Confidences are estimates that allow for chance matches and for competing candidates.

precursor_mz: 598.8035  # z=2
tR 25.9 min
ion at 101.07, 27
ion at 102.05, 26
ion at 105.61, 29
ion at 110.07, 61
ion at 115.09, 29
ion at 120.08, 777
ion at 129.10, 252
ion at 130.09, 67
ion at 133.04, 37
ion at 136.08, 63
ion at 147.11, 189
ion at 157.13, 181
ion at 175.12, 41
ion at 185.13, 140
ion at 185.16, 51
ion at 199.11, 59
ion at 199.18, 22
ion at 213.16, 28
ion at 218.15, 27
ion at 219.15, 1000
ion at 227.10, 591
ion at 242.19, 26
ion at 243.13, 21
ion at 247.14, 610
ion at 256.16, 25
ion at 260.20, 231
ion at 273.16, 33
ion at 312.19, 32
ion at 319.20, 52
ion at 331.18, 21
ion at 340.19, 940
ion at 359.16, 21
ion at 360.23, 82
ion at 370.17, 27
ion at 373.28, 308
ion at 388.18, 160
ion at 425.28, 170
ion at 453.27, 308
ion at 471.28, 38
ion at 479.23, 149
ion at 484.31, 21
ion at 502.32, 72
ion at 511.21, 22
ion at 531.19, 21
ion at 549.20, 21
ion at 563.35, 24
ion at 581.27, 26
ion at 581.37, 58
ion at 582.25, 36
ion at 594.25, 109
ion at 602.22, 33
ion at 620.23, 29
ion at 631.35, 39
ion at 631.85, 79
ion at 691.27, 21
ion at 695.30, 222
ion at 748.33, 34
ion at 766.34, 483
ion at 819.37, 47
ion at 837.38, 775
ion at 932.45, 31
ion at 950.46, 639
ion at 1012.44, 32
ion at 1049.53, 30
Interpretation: FVIAATDC[+57.0215]TAK (99%)
Mods: carbamidomethylation on C8 | Calculated monoisotopic mass: 1195.5907 Da | Precursor mass error: +1.5 ppm | Backbone bonds with an ion: 10 of 10 | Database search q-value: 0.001 | Precursor neutral mass: 1195.592 Da
Matched peaks:
219.15 → a2
120.08 → immonium F
837.38 → y8
950.46 → y9
247.14 → b2
766.34 → y7
129.10 → y1-H2O
695.30 → y6
147.11 → y1
157.13 → int. IA-CO
479.23 → y4
185.13 → int. IA
594.25 → y5
360.23 → b3
130.09 → y1-NH3
319.20 → y3
185.16 → int. VI-CO
819.37 → y8-H2O
133.04 → immonium C(cam)
748.33 → y7-H2O
932.45 → y9-H2O
1049.53 → y10
213.16 → int. VI
218.15 → y2
256.16 → int. IAA
359.16 → int. AATD

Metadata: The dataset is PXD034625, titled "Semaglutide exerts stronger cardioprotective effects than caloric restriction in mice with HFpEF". In terms of species, the sample is from Mus musculus. Sample conditions: material: blood plasma. The protease here was trypsin. Fragmentation method: HCD.